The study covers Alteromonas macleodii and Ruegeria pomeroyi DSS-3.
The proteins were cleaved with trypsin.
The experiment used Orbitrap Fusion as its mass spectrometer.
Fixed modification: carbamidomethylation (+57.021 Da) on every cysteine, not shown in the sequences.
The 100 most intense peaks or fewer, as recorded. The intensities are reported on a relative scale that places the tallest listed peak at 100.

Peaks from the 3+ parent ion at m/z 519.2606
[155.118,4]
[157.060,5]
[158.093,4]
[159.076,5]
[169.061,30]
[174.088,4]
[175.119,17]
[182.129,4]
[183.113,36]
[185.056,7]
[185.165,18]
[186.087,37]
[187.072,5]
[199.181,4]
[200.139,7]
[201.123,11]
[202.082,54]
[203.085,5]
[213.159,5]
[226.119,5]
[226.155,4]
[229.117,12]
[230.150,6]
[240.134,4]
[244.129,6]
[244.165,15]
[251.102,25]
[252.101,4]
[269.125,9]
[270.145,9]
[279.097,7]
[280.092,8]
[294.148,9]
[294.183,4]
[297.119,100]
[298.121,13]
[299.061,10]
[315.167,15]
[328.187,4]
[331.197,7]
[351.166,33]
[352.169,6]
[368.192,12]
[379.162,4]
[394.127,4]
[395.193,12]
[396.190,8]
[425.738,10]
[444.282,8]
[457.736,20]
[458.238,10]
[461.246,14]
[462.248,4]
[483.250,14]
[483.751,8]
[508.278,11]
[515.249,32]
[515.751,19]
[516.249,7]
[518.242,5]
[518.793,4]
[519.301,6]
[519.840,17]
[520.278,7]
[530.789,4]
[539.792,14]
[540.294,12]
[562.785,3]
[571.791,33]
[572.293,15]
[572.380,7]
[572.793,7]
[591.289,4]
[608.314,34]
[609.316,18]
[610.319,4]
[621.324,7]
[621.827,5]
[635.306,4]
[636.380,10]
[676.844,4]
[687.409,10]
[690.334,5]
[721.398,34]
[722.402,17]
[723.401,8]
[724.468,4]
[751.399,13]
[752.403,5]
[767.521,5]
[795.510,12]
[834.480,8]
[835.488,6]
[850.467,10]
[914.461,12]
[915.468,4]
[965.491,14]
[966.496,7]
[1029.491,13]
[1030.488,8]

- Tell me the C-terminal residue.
  Lysine (K)

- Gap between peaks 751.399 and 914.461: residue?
  The separation is 163.062, consistent with tyrosine (Y) at residue mass 163.063.

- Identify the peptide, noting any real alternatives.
  EGQVLDYDKLTM[+15.9949]K (99%)

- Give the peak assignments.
  a2 159.076
b2-H2O 169.061
b2 187.072
y2-CH4SO 230.150
y2 294.148
b3-H2O 297.119
b3-H2O iso1 298.121
VLD internal 328.187
y3-CH4SO 331.197
DYD internal 394.127
y3 395.193
b4-H2O 396.190
y7-CH4SO²⁺ 425.738
y4-CH4SO 444.282
y7²⁺ 457.736
y7²⁺ iso1 458.238
y8-CH4SO²⁺ 483.250
y8-CH4SO²⁺ iso1 483.751
y4 508.278
y8²⁺ 515.249
y8²⁺ iso1 515.751
y8²⁺ iso2 516.249
YDKL internal 520.278
y9-CH4SO²⁺ 539.792
y9-CH4SO²⁺ iso1 540.294
y9-H2O²⁺ 562.785
y9²⁺ 571.791
y9²⁺ iso1 572.293
y5-CH4SO 572.380
y9²⁺ iso2 572.793
y10²⁺ 621.324
y10²⁺ iso1 621.827
y5 636.380
y11-NH3²⁺ 676.844
y6 751.399
y6 iso1 752.403
y7-CH4SO 850.467
y7 914.461
y7 iso1 915.468
y8-CH4SO 965.491
y8-CH4SO iso1 966.496
y8 1029.491
y8 iso1 1030.488
Another precursor seems to contribute: SNILFTNAR, charge 2, m/z 518.28; its peaks: y1 175.119, b2 202.082, b3 315.167, y4 461.246, y5 608.314, y6 721.398, y7 834.480